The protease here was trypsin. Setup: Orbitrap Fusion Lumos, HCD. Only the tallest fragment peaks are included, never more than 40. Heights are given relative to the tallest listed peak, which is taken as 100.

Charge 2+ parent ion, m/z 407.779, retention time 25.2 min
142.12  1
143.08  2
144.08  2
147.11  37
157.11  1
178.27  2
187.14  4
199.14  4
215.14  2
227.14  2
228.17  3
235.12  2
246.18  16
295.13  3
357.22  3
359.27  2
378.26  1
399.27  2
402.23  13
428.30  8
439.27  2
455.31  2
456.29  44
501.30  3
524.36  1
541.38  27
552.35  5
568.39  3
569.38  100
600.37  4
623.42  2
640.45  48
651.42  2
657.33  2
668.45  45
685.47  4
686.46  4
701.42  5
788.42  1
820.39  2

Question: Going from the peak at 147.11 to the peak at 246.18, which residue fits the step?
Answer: For a gap of 99.07, the match is valine (V), with residue mass 99.07.

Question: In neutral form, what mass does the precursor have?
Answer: 813.543 Da, i.e. (m/z − 1.00728) × 2.

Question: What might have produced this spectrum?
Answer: RLSVLVK
ID confidence: highly likely
Next best: n/a

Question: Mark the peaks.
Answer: y1 at 147.11, y2-H2O at 228.17, y2 at 246.18, b3 at 357.22, y3 at 359.27, precursor-NH3++ at 399.27, a4 at 428.30, b4-NH3 at 439.27, b4 at 456.29, a5 at 541.38, b5-NH3 at 552.35, b5 at 569.38, a6 at 640.45, b6-NH3 at 651.42, b6 at 668.45

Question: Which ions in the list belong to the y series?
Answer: y1, y2 and y3.

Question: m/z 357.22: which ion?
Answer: The peak at m/z 357.22 is the ion b3, which here means the first 3 residues (RLS), charge 1+.

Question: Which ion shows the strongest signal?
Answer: mz=569.38; ion=b5; description=the first 5 residues (RLSVL), charge 1+